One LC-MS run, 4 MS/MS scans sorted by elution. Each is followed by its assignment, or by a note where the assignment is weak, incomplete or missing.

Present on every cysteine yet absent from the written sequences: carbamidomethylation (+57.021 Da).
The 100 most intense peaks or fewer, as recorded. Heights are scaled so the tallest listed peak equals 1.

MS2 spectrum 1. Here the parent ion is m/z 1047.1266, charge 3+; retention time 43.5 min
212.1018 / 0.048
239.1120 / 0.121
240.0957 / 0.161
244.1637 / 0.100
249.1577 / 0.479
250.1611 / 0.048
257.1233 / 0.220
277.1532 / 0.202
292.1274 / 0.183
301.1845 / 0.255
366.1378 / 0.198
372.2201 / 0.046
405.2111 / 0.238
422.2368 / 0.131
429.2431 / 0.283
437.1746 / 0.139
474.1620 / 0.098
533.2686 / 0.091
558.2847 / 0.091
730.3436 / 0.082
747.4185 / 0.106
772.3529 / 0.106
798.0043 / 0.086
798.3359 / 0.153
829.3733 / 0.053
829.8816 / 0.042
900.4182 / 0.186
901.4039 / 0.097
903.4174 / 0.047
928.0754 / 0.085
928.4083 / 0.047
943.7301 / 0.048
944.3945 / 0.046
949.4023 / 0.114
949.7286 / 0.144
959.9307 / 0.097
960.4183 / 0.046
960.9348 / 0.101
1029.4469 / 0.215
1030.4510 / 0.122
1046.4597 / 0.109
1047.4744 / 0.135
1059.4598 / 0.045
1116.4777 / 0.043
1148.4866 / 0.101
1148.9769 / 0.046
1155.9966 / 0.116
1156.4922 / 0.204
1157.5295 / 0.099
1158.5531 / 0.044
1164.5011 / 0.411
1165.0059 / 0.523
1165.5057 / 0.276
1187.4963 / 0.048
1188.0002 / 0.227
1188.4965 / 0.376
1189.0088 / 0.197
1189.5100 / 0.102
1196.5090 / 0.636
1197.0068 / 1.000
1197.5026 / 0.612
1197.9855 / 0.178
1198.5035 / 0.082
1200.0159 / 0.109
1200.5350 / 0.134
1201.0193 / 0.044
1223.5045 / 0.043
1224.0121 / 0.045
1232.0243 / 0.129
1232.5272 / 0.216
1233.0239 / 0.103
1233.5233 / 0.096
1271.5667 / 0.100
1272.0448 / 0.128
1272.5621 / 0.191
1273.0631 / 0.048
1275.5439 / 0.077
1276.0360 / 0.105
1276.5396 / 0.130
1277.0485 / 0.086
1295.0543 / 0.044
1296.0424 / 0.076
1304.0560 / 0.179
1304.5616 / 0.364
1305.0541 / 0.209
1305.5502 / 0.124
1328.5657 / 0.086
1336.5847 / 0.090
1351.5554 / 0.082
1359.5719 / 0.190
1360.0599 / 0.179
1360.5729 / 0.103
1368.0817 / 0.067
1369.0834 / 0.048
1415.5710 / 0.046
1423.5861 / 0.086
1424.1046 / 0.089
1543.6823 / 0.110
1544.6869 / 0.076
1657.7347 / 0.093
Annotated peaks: no ion series assigned
What it could be: no peptide assigned
Neutral mass: 3138.358 Da

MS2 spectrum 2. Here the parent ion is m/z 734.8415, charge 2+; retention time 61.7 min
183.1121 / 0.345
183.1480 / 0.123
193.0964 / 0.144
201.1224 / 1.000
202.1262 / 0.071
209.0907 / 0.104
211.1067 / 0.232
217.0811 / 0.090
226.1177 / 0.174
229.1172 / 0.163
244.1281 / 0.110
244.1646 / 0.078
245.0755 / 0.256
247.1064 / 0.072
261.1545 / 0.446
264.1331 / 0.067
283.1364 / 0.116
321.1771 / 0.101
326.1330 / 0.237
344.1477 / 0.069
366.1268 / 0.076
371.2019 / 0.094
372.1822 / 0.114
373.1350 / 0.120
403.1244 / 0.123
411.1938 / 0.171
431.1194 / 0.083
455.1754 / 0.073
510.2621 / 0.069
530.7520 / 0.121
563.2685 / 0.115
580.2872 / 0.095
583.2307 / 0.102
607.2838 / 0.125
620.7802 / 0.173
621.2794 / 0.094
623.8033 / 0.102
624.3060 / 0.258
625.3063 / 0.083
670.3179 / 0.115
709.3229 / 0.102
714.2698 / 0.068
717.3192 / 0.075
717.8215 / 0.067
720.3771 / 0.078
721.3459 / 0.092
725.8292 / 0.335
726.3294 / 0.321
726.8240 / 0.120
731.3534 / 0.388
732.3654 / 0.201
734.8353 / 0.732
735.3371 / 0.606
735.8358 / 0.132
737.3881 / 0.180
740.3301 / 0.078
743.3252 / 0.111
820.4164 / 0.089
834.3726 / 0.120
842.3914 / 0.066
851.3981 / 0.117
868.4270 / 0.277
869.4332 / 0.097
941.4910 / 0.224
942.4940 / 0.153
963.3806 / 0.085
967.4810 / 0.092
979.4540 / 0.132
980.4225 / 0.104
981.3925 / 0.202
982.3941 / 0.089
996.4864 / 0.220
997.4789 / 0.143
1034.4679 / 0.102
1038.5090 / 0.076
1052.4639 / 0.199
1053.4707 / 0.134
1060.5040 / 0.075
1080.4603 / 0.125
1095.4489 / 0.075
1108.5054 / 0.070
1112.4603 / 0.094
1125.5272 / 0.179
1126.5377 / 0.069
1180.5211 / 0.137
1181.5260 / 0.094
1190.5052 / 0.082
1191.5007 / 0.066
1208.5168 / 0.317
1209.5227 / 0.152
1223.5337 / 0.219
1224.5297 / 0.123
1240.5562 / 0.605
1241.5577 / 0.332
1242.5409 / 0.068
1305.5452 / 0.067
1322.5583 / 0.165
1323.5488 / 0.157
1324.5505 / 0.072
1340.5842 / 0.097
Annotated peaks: no ion series assigned
What it could be: unidentified
Neutral mass: 1467.668 Da

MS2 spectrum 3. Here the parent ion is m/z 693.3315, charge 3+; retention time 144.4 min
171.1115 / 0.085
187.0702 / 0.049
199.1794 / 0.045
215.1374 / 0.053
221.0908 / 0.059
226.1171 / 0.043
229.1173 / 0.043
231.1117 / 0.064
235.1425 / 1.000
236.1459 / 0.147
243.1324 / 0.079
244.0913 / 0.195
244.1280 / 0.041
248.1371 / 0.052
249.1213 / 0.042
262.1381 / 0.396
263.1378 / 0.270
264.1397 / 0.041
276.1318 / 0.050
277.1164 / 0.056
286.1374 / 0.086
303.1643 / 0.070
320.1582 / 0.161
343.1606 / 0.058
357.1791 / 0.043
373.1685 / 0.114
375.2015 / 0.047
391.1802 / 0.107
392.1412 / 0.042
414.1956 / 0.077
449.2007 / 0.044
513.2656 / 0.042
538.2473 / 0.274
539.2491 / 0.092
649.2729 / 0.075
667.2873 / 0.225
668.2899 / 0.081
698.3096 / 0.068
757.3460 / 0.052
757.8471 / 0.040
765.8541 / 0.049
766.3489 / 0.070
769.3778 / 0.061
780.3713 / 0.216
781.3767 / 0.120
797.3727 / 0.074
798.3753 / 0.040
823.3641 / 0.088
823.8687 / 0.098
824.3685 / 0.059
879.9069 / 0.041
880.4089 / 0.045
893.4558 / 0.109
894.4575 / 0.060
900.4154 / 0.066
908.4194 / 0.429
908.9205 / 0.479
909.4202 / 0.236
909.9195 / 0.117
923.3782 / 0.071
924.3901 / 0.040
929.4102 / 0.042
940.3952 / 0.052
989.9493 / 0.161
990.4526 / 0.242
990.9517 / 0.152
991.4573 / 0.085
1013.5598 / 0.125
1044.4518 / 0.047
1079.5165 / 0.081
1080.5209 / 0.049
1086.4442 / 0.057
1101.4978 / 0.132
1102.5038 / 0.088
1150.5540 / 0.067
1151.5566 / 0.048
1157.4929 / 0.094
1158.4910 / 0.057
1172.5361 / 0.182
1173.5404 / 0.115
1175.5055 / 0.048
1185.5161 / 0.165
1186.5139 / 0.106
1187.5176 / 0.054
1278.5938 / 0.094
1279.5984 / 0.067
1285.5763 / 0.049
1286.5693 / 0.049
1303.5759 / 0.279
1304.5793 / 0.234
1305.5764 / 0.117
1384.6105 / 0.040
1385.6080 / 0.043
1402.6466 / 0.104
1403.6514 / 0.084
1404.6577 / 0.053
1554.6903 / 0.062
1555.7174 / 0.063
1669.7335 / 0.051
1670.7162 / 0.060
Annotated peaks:
262.1381	y(2)
391.1802	y(3)
538.2473	y(4)
667.2873	y(5)
780.3713	y(6)
893.4558	y(7)
1079.5165	y(9)
1150.5540	y(10)
823.3641	y(14)^2
879.9069	y(15)^2
908.4194	y(16)^2
989.9493	y(17)^2
263.1378	b(2)
320.1582	b(3)
698.3096	b(6)
797.3727	b(7)
1185.5161	b(11)
244.1280	y(2)-H2O
373.1685	y(3)-H2O
649.2729	y(5)-H2O
235.1425	a(2)
769.3778	a(7)
171.1115	internal-GL
187.0702	internal-GE
215.1374	internal-EL-CO
221.0908	internal-YG
243.1324	internal-EL
249.1213	internal-EF-CO
277.1164	internal-EF
392.1412	internal-FED
236.1459	a(2) iso1
264.1397	b(2) iso1
539.2491	y(4) iso1
668.2899	y(5) iso1
781.3767	y(6) iso1
798.3753	b(7) iso1
823.8687	y(14)^2 iso1
824.3685	y(14)^2 iso2
880.4089	y(15)^2 iso1
894.4575	y(7) iso1
908.9205	y(16)^2 iso1
909.4202	y(16)^2 iso2
909.9195	y(16)^2 iso3
990.4526	y(17)^2 iso1
990.9517	y(17)^2 iso2
991.4573	y(17)^2 iso3
1080.5209	y(9) iso1
1151.5566	y(10) iso1
1186.5139	b(11) iso1
1187.5176	b(11) iso2
What it could be:
- VYGLDQVMAGELLEFEDK with a sodium ion in place of a proton (+21.982 Da); the site is not settled: good
Neutral mass: 2076.973 Da

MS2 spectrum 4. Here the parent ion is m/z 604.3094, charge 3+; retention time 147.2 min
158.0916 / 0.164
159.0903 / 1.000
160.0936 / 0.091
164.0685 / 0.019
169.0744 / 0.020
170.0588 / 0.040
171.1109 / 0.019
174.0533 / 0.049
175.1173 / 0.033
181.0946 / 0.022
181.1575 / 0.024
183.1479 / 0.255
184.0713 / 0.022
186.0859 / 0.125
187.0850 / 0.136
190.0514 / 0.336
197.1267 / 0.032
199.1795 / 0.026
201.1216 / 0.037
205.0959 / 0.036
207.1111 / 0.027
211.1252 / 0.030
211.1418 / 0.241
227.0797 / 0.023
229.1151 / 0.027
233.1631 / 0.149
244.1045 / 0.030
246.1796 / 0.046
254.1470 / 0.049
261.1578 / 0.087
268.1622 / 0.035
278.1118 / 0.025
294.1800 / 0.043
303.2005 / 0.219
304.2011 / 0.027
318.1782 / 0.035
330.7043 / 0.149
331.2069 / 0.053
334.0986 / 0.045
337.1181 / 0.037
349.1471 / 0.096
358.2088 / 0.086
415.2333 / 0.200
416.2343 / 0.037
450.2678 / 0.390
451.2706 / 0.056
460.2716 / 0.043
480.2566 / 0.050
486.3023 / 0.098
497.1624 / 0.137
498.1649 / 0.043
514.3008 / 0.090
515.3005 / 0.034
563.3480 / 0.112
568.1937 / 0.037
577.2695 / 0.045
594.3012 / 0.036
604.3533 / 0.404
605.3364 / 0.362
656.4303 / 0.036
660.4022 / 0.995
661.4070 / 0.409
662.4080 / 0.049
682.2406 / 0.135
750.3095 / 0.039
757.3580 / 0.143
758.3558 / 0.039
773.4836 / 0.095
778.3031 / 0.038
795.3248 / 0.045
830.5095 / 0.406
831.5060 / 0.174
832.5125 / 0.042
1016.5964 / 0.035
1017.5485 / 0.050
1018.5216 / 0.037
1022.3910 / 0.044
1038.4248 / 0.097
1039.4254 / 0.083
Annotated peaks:
246.1796	y(2)
303.2005	y(3)
450.2678	y(4)
563.3480	y(5)
660.4022	y(6)
330.7043	y(6)^2
773.4836	y(7)
830.5095	y(8)
186.0859	b(2)
349.1471	b(3)
682.2406	b(5)
795.3248	b(6)
1038.4248	b(8)
778.3031	b(6)-NH3
158.0916	a(2)
171.1109	internal-GL
183.1479	internal-LP-CO
201.1216	internal-DL-CO
205.0959	internal-FG
211.1418	internal-LP
229.1151	internal-DL
233.1631	internal-LF-CO
244.1045	internal-WG
261.1578	internal-LF
268.1622	internal-GLP
318.1782	internal-LFG
334.0986	internal-W[+31.9898]D
358.2088	internal-PLF
415.2333	internal-PLFG
497.1624	internal-YW[+31.9898]D
514.3008	internal-PLFGV
159.0903	immonium W
160.0936	immonium W iso1
304.2011	y(3) iso1
331.2069	y(6)^2 iso1
416.2343	internal-PLFG iso1
451.2706	y(4) iso1
498.1649	internal-YW[+31.9898]D iso1
515.3005	internal-PLFGV iso1
661.4070	y(6) iso1
662.4080	y(6) iso2
831.5060	y(8) iso1
832.5125	y(8) iso2
1039.4254	b(8) iso1
What it could be:
- NAYW[+31.9898]DLWGLPLFGVK: good
Modifications: dioxidation on W4 | Intensity explained: 73% | Neutral mass: 1809.906 Da | Stretches of unproven order: N1-A2, W4-D5, V14-K15

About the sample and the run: Digestion protease: trypsin. The experiment used Q Exactive as its mass spectrometer.